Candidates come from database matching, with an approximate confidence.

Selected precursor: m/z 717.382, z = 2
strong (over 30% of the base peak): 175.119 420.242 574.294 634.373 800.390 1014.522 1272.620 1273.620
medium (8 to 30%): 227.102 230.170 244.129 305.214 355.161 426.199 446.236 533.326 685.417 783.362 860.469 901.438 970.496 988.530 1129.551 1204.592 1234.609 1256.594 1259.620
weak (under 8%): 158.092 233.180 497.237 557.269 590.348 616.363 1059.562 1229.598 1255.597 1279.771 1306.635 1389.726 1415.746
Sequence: [+304.2071]-DLTPEQAAER (99%)
Elemental formula: C54[13C]7H101N15[15N]2O22 | Calculated mass: 1432.7483 Da | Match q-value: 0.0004 | Organism: Mus musculus
Peak identities: 158.092 [y1-17]; 175.119 [y1]; 227.102 [int(PE)]; 305.214 [cleaved tag]; 355.161 [int(PEQ)]; 420.242 [b1]; 426.199 [int(PEQA)]; 446.236 [y4]; 497.237 [int(PEQAA)]; 533.326 [b2]; 557.269 [y5-17]; 574.294 [y5]; 616.363 [b3-18]; 634.373 [b3]; 783.362 [y7-17]; 800.390 [y7]; 860.469 [b5]; 901.438 [y8]; 988.530 [b6]; 1014.522 [y9]; 1059.562 [b7]

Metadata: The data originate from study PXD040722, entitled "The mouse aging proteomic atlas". The sample was taken from Mus musculus. Conditions of this sample: strain: C57BL/6J; genotype: wild type; mixed in run: ages 6, 15, 24 and 30 months. The sample was digested using trypsin. The mass spectrometer used for acquisition was Orbitrap Fusion Lumos.